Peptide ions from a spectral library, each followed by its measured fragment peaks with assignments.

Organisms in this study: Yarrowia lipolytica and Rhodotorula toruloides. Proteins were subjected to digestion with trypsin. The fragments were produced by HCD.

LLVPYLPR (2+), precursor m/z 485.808
(110.071, 1)
(120.080, 2)
(129.102, 1)
(147.113, 2)
(169.133, 1) <int(VP-CO)>
(175.119, 2) <y1>
(178.307, 2)
(178.326, 5)
(197.128, 2) <int(VP)>
(199.181, 26) <a2>
(226.155, 2)
(226.583, 1)
(227.149, 1)
(227.176, 54) <b2>
(227.202, 1)
(233.129, 2) <int(PY-CO)>
(244.166, 10)
(255.148, 2) <y2-NH3>
(261.124, 2) <int(PY)>
(272.173, 3) <y2>
(281.223, 2)
(323.190, 35) <y5++>
(326.244, 5) <b3>
(372.724, 10) <y6++>
(385.257, 2) <y3>
(407.109, 1)
(458.514, 1)
(464.513, 1)
(472.277, 1)
(548.321, 6) <y4>
(645.245, 2)
(645.373, 100) <y5>
(744.441, 20) <y6>
(857.532, 2) <y7>
How sure: 99%

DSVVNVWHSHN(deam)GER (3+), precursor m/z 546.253
(159.112, 3)
(171.149, 5)
(175.071, 15) <a2>
(175.118, 4) <y1>
(186.123, 4) <int(VN-CO)>
(199.180, 7)
(203.066, 15) <b2>
(214.118, 9) <int(VN)>
(256.129, 5)
(284.124, 33) <b3-H2O>
(302.135, 12) <b3>
(313.187, 7) <int(VVN)>
(361.182, 13) <y3>
(419.183, 11) <y7++>
(445.875, 4) <y11+++>
(476.210, 10) <y4>
(478.900, 6) <y12+++>
(503.216, 4) <y8-H2O++>
(503.710, 3) <y8-NH3++>
(512.223, 27) <y8++>
(537.765, 4)
(540.253, 5) <p-H2O+++>
(561.756, 14) <y9++>
(609.773, 4) <y10-H2O++>
(610.266, 6) <y10-NH3++>
(613.268, 6) <y5>
(618.777, 72) <y10++>
(624.263, 7)
(659.306, 6) <y11-H2O++>
(668.311, 100) <y11++>
(671.377, 6)
(673.796, 7)
(700.298, 16) <y6>
(717.845, 23) <y12++>
(761.357, 4) <y13++>
(766.355, 6)
(837.355, 15) <y7>
(866.388, 11)
(975.439, 4)
(1023.434, 8) <y8>
How sure: 99%

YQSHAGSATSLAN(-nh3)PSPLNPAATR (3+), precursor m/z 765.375
(136.075, 12) <immonium Y>
(157.096, 10) <int(PS-CO)>
(183.148, 8)
(185.091, 9) <int(PS)>
(265.081, 12)
(325.186, 9) <int(PLN)>
(420.239, 25) <y8++>
(477.707, 9)
(486.713, 15) <b10-H2O++>
(512.281, 19) <y10++>
(515.293, 48) <y5>
(543.761, 7)
(552.273, 9) <y11-NH3++>
(588.286, 8)
(629.335, 31) <y6>
(728.331, 7) <b15++>
(742.419, 10) <y7>
(802.346, 8) <b8>
(839.472, 100) <y8>
(885.385, 7) <b9-H2O>
(903.395, 8) <b9>
(926.502, 24) <y9>
(936.487, 8)
(972.414, 24) <b10-H2O>
(990.428, 18) <b10>
(1005.545, 17) <y10-H2O>
(1006.542, 21) <y10-H2O M+1>
(1007.532, 8)
(1023.554, 90) <y10>
(1085.499, 9) <b11-H2O>
(1092.575, 16)
(1099.535, 12)
(1103.516, 10) <b11>
(1120.566, 12) <y11>
(1148.565, 21)
(1174.547, 20) <b12>
(1191.596, 13)
(1219.601, 10)
(1243.564, 8) <a13>
(1271.563, 21) <b13>
How sure: 90%